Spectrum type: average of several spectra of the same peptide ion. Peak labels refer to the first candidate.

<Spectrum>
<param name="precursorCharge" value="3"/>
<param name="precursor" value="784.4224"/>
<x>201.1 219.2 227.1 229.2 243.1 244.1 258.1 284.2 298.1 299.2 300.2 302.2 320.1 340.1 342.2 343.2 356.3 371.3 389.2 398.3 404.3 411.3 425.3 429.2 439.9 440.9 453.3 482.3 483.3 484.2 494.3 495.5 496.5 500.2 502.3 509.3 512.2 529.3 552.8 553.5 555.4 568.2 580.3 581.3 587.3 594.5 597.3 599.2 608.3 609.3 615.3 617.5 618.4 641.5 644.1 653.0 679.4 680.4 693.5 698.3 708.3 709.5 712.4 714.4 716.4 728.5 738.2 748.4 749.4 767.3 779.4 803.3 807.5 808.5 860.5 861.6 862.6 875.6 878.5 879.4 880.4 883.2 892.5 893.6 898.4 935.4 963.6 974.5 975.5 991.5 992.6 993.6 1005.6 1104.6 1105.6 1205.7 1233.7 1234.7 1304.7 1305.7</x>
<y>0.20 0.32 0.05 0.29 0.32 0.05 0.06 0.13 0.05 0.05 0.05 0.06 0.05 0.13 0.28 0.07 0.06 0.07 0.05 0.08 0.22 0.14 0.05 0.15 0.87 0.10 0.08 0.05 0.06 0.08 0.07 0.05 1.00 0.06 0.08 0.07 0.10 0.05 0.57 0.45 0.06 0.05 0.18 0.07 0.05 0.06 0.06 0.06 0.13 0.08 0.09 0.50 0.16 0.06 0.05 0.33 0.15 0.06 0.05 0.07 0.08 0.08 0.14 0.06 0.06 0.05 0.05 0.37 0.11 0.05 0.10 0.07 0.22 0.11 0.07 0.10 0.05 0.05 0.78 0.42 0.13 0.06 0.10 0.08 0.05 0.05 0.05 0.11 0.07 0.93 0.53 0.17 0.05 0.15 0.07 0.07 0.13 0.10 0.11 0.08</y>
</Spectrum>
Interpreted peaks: y2-H2O 201.1; y2 219.2; b3 284.2; y3-H2O 302.2; y3 320.1; y4-H2O 389.2; b4 398.3; b8++ 404.3; b9++ 439.9; b10++ 496.5; y5-H2O 502.3; b11++ 552.8; a6 580.3; b6 608.3; b12++ 617.5; b13++ 653.0; b7 679.4; b7 M+1 680.4; y7 748.4; y7 M+1 749.4; b8 807.5; b8 M+1 808.5; b9-H2O 860.5; b9 878.5; b9 M+1 879.4; b10-NH3 974.5; b10-NH3 M+1 975.5; b10 991.5; b10 M+1 992.6; b11 1104.6; b11 M+1 1105.6; b12 1233.7; b12 M+1 1234.7; b13 1304.7; b13 M+1 1305.7
Sequence: VPSNPIAQALLEALGEPMLSTSL (98%)
Mods: none | Elemental formula: C104H175N25O34S | Monoisotopic mass: 2350.2454 Da | Intensity explained: 62% | Bonds covered: 13 of 22 | Source protein: Uncharacterized protein YciO (yciO, P0AFR4) | Species: Escherichia coli | Order not fixed by the main ion series: V1-S3, P5-I6, L14-E16, P17-S20, S22-L23

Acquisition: The sample analysed here came from Escherichia coli. Fragmentation was carried out by HCD. Low-resolution MS/MS; allow 0.5 m/z on fragment masses.